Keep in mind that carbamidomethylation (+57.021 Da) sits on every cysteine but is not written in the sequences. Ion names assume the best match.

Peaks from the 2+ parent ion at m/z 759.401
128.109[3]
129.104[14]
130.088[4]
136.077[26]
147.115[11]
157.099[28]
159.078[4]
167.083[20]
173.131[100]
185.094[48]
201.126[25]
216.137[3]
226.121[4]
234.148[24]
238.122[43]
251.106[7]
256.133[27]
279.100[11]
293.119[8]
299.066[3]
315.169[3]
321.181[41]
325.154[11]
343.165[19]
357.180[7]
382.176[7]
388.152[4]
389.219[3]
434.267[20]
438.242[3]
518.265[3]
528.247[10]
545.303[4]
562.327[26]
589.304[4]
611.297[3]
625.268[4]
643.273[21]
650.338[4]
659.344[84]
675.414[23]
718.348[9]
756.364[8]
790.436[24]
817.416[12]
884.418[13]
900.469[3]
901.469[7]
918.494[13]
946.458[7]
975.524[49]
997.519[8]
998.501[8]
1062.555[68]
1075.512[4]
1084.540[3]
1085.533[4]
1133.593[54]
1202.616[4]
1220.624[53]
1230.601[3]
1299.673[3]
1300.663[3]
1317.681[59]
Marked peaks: 147.12 y1 +K; 234.15 y2 +S; 321.18 y3 +S; 434.27 y4 +L; 562.33 y5 +Q; 675.41 y6 +I; 790.44 y7 +D; 918.49 y8 +Q; 975.52 y9 +G; 1062.56 y10 +S; 1133.59 y11 +A; 1220.62 y12 +S; 1317.68 y13 +P; 659.34 y13^2; 201.13 b2 +TV; 1084.54 b11; 129.10 y1-18; 130.09 y1-17; 216.14 y2-18; 545.30 y5-17; 901.47 y8-17; 1202.62 y12-18; 1299.67 y13-18; 1300.66 y13-17; 650.34 y13-18^2; 438.24 b5-18; 173.13 a2; 157.10 internal-PS-28; 159.08 internal-SA; 167.08 internal-PS-18; 185.09 internal-PS; 238.12 internal-PSA-18; 256.13 internal-PSA; 343.17 internal-PSAS; 357.18 internal-QDI; 388.15 internal-SGQD; 528.25 internal-PSASGQ
Possible peptides:
  TVPSASGQDIQLSSK, very high, 99%
PTMs: none; Calculated monoisotopic mass: 1516.7733 Da; Bonds covered: 13 of 14; From protein: E3 ubiquitin-protein ligase HERC2 (HERC2, O95714); Organism: Homo sapiens; Measured neutral mass: 1516.787 Da

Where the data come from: Derived from Homo sapiens. Precursors were fragmented using HCD.